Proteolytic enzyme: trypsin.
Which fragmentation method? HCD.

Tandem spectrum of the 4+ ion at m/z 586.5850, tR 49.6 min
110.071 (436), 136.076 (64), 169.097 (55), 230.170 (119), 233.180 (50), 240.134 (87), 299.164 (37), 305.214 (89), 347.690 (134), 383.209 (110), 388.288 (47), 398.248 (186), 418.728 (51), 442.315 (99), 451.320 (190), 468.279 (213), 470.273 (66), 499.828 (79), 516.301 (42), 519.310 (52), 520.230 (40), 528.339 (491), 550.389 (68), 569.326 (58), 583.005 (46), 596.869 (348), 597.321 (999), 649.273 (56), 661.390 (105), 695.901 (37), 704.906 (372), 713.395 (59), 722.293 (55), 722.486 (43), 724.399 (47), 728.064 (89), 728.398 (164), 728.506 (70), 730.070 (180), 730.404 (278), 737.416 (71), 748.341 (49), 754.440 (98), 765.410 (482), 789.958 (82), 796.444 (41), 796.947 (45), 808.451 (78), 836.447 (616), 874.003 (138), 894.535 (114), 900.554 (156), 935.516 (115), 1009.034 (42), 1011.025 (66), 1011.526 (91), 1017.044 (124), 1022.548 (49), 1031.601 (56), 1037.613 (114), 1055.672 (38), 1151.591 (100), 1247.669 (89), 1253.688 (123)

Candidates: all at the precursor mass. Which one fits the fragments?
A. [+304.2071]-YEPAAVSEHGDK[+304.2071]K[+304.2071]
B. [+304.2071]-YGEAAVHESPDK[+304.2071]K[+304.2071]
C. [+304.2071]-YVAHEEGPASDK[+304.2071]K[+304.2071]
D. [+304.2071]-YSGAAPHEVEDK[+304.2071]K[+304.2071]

Option A. Match counts for b and y ions: 21 for A, 4 for B, 5 for C and 4 for D.

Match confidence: 0.99
Ions assigned:
ion	m/z
b2	597.321
b5	836.447
y4^2	528.339
b4	765.410
Imm-H	110.071
y7^2	704.906
y5^2	596.869
b1	468.279
y1	451.320
y5^3	398.248
y11^2	874.003
b6	935.516
y6^2	661.390
b8	1151.591
y2^2	442.315
y8^2	754.440
cleaved tag	305.214
int(PAA)	240.134
y9^2	789.958
y3^2	499.828
a5	808.451
a4	737.416
y7^3	470.273
Imm-Y	136.076
a2	569.326
int(PA)	169.097
b7	1022.548
y11^3	583.005
y4	1055.672
y7-18^2	695.901